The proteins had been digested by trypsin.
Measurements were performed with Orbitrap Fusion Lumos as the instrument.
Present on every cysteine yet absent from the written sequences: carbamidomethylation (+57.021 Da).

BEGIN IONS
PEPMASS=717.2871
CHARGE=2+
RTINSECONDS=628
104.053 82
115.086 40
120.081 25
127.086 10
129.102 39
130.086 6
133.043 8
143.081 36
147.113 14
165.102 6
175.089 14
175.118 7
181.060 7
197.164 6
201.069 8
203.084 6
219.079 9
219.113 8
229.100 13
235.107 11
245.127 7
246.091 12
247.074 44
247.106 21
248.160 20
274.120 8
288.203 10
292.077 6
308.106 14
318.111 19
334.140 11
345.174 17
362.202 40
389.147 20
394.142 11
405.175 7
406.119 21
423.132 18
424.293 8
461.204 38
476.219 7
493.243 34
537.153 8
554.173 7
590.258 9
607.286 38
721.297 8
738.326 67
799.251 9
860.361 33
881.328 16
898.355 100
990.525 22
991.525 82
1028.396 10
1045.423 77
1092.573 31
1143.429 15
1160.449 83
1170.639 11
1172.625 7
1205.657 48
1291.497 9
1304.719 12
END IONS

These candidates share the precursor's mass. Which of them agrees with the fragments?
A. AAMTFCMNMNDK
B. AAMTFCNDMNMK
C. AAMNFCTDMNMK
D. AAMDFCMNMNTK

Final answer: D, AAMDFCMNMNTK.

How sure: secure
Annotated peaks: 104.053 is immonium M; 115.086 is a2; 120.081 is immonium F; 129.102 is y1-18; 130.086 is y1-17; 133.043 is immonium C(cam); 143.081 is b2; 147.113 is y1; 175.089 is int AM-28; 203.084 is int AM; 219.079 is int MD-28; 246.091 is int MN; 247.074 is int MD; 248.160 is y2; 274.120 is b3; 292.077 is int CM; 308.106 is int FC; 318.111 is int AMD; 345.174 is y3-17; 362.202 is y3; 389.147 is b4; 394.142 is int MDF; 406.119 is int CMN; 423.132 is int DFC; 476.219 is y4-17; 493.243 is y4; 554.173 is int MDFC; 590.258 is y5-17; 607.286 is y5; 721.297 is y6-17; 738.326 is y6; 881.328 is y7-17; 898.355 is y7; 1028.396 is y8-17; 1045.423 is y8; 1143.429 is y9-17; 1160.449 is y9; 1291.497 is y10